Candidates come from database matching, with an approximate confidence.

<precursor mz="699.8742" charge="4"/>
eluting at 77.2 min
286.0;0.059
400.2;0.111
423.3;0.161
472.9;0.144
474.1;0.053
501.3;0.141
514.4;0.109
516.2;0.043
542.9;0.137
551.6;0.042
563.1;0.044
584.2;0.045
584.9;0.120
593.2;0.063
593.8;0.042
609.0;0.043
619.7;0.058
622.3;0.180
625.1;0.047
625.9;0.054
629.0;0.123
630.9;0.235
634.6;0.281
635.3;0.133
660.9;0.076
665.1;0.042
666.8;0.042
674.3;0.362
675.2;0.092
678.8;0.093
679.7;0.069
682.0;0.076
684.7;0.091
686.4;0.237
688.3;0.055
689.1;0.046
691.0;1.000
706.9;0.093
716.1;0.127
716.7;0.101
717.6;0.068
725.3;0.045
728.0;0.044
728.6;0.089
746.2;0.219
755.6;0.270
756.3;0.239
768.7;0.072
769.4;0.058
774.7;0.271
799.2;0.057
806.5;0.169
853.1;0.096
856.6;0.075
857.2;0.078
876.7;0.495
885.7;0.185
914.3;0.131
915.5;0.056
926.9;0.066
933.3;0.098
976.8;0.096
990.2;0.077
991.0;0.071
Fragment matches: 423.3 y5++ | 501.3 y7++ | 516.2 b3 | 629.0 b4 | 630.9 y9++ | 634.6 b11-H2O++ | 674.3 y10++ | 725.3 b12++ | 756.3 y11++ | 768.7 b13++ | 799.2 b6 | 806.5 y12++ | 876.7 y14-H2O++ or y14-NH3++ | 885.7 y14++ | 914.3 b7 | 926.9 b16++ | 976.8 b17++
Candidate peptides:
  [TMT6plex]-NTAIGIDLGTTYSC[Carbamidomethyl]VGVFQHGK[TMT6plex] (confidence 0.99)
Chemical formula: C118[13C]8H200N30[15N]2O37S; Calculated monoisotopic mass: 2795.4682 Da; Precursor error: -0.2 ppm; Explained intensity: 35%; Cleavages seen: 12 of 21; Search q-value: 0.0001; Stretches of unproven order: N1-A3, G5-I6, G9-T10, C14-V15, F18-K22

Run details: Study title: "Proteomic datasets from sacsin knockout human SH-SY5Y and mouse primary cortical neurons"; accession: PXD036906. Origin (species): Mus musculus. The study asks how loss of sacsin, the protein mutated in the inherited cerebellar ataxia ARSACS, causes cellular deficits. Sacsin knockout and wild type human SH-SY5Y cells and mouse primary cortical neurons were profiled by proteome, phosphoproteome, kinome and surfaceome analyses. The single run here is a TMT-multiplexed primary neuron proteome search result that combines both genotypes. Cleaved with trypsin. For these spectra the fragmentation method was CID. Fragment m/z values are accurate only to about 0.5.